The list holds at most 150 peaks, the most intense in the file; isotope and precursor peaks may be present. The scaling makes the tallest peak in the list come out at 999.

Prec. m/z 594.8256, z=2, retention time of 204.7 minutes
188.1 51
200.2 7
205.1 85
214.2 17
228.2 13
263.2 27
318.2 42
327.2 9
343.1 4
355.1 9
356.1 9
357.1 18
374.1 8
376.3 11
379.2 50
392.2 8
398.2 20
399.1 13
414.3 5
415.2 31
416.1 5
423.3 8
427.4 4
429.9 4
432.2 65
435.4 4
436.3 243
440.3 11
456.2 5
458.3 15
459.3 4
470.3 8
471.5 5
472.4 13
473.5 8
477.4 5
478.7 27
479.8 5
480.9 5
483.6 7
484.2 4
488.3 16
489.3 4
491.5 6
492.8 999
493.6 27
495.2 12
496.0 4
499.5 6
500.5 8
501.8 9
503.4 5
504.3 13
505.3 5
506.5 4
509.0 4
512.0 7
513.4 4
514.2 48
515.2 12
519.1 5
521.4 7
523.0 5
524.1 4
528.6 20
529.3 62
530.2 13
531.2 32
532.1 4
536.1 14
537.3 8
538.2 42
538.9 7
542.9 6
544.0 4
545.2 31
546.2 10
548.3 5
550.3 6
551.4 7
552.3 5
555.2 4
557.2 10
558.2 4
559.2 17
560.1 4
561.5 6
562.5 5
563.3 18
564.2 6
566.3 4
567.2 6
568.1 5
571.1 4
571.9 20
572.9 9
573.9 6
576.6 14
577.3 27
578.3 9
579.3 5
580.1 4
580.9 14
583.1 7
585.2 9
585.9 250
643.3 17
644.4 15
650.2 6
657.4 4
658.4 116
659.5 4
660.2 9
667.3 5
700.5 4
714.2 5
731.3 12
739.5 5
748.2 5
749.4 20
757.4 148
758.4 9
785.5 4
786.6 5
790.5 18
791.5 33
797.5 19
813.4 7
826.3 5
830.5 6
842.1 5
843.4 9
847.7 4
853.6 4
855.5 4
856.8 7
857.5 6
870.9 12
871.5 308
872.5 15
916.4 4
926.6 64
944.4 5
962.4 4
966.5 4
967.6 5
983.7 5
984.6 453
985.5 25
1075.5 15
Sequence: [+229.1629]-EVAEVNLW - high
Mods: a TMT 6/10/11-plex tag on the N-terminus | Elemental formula: C52[13C]4H86N11[15N]O16 | Precursor error: -1.9 ppm | Explained intensity: 42% | Organism: Rattus norvegicus | Neutral mass: 1187.637 Da | Termini: one end was not made by the enzyme | Order taken from the database: E1-A3
Annotation: [(205.1, "y1+ +W"), (318.2, "y2+ +L"), (432.2, "y3+ +N"), (531.2, "y4+ +V"), (529.3, "b3+ +[+229.1629]-EVA"), (658.4, "b4+ +E"), (757.4, "b5+ +V"), (871.5, "b6+ +N"), (984.6, "b7+ +L"), (188.1, "y1-NH3+"), (415.2, "y3-NH3+"), (514.2, "y4-NH3+"), (585.9, "precursor-H2O++"), (416.1, "y3-NH3+ iso1"), (515.2, "y4-NH3+ iso1"), (530.2, "b3+ iso1"), (532.1, "y4+ iso1"), (659.5, "b4+ iso1"), (758.4, "b5+ iso1"), (872.5, "b6+ iso1"), (985.5, "b7+ iso1")]

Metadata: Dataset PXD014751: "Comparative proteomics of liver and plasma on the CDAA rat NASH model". Source organism: Rattus norvegicus. The sample: strain: Han Wistar (RjHan:WI); time: 12 weeks on diet; diet: CDAA and CSAA animals mixed in one TMT plex. The enzyme used for digestion was trypsin. How were the spectra acquired? On Orbitrap Fusion Lumos, using CID. Fragment tolerance: 0.5 m/z.